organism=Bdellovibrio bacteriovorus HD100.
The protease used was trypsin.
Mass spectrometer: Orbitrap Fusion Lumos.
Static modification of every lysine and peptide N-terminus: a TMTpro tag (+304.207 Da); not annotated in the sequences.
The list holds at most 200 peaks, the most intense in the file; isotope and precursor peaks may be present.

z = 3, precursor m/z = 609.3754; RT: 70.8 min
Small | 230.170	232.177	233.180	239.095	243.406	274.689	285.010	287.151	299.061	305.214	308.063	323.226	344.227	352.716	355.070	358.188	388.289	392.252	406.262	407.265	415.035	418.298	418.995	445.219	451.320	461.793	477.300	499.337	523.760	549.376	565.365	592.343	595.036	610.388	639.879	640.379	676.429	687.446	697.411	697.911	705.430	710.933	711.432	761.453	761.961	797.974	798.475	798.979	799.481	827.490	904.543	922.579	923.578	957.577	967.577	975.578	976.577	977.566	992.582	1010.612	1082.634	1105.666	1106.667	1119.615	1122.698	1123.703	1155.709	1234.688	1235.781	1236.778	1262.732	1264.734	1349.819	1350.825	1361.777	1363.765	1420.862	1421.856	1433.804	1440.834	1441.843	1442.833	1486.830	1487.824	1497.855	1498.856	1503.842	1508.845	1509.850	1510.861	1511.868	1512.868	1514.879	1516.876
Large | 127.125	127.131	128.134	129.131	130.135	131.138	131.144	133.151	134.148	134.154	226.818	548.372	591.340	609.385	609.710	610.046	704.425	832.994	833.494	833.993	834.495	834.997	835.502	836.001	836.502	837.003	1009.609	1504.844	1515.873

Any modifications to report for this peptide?
No.

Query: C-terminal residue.
Lysine, K.

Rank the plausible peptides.
#1 TANIISAFRPK, high, 99%

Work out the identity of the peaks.
127.125: reporter | 127.131: reporter | 128.134: reporter | 129.131: reporter | 130.135: reporter | 131.138: reporter | 131.144: reporter | 133.151: reporter | 134.148: reporter | 134.154: reporter | 274.689: y2(2+) | 305.214: tag ion | 344.227: y3-NH3(2+) | 406.262: b1 | 407.265: b1 M+1 | 451.320: y1 | 461.793: y5(2+) | 477.300: b2 | 548.372: y2 | 549.376: y2 M+1 | 591.340: b3 | 592.343: b3 M+1 | 639.879: b9(2+) | 640.379: b9(2+) M+1 | 676.429: a4 | 687.446: y3-NH3 | 704.425: b4 | 705.430: b4 M+1 | 710.933: y10(2+) | 904.543: b6 | 922.579: y5 | 923.578: y5 M+1 | 957.577: b7-H2O | 975.578: b7 | 976.577: b7 M+1 | 992.582: y6-NH3 | 1009.609: y6 | 1010.612: y6 M+1 | 1105.666: y7-NH3 | 1106.667: y7-NH3 M+1 | 1122.698: y7 | 1123.703: y7 M+1 | 1235.781: y8 | 1236.778: y8 M+1 | 1349.819: y9 | 1350.825: y9 M+1 | 1420.862: y10 | 1421.856: y10 M+1

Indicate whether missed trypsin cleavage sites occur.
No.

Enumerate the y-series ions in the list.
y1, y2, y5, y6, y7, y8, y9 and y10.

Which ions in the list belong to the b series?
b1, b2, b3, b4, b6, b7 and b9.